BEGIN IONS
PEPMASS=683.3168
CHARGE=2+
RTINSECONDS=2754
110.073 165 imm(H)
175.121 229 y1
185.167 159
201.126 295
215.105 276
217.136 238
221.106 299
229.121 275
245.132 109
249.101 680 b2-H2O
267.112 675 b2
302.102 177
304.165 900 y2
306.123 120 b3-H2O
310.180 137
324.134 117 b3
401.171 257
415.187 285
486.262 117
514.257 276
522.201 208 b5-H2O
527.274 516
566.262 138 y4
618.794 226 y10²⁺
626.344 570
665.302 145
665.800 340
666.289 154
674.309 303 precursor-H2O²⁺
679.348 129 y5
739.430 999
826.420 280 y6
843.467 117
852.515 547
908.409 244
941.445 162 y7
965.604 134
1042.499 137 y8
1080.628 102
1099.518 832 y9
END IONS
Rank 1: EHGTDFLFDER (secure)
Modifications: none
Calculated monoisotopic mass: 1364.5997 Da
Explained intensity: 44%
Bonds covered: 9 of 10
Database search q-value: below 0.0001
Observed mass: 1364.619 Da
Probably mixed in: VDADLIIVGAHSR (2+, m/z 683.39): b2 215.11, b4 401.17, b5 514.26, y5 527.27, y6 626.34, y7 739.43, y8 852.52, y9 965.60, y10 1080.63

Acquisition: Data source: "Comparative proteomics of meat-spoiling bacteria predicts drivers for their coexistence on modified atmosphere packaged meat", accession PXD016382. Five meat-spoiling bacteria (Brochothrix thermosphacta and four lactic acid bacteria of the genera Carnobacterium and Leuconostoc) were grown in a meat simulation medium under constant aeration with air, 100% N2, 30% CO2/70% O2 or 30% CO2/70% N2. The study asks how oxygen and carbon dioxide reshape each species' proteome, using label-free quantitative proteomics of exponential-phase cells from triplicate cultures. Recorded for this sample: material: bacterial cells; medium: meat simulation medium; time: exponential growth phase. Proteolysis was carried out with trypsin. Acquisition: HCD on Q Exactive HF-X.